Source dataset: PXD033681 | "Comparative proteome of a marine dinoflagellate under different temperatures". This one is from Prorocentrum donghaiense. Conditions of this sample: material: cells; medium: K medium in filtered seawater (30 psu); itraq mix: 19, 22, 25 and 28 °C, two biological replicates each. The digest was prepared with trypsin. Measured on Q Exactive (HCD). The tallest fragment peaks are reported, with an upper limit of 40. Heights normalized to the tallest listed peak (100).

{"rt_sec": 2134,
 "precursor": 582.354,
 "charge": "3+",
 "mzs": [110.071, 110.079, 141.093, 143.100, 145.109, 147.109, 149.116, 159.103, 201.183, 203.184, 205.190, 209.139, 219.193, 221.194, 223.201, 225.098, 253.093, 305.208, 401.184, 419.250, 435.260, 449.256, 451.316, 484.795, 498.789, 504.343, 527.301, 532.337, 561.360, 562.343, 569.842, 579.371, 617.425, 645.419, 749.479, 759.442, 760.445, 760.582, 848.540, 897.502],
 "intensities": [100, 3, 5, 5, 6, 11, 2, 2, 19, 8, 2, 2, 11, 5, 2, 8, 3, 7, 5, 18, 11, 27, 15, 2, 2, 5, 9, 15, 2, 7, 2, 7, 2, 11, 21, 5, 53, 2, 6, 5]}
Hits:
1) [iTRAQ8plex]-NLLDHVGLQK[iTRAQ8plex] - confident
PTMs: an iTRAQ 8-plex tag on the N-terminus and an iTRAQ 8-plex tag on K10 | Elemental formula: C64[13C]14H133N21[15N]2O21 | Intensity explained: 75% | Order not shown by the fragments: none
Annotation: 110.071 H immonium | 225.098 int. DH-CO | 253.093 int. DH | 305.208 intact tag | 419.250 b1+ | 449.256 b5++ | 451.316 y1+ | 484.795 y6-NH3++ | 498.789 b6++ | 504.343 a2+ | 527.301 b7++ | 532.337 b2+ | 561.360 y2-H2O+ | 562.343 y2-NH3+ | 579.371 y2+ | 617.425 a3+ | 645.419 b3+ | 749.479 y4+ | 760.445 b4+ | 848.540 y5+ | 897.502 b5+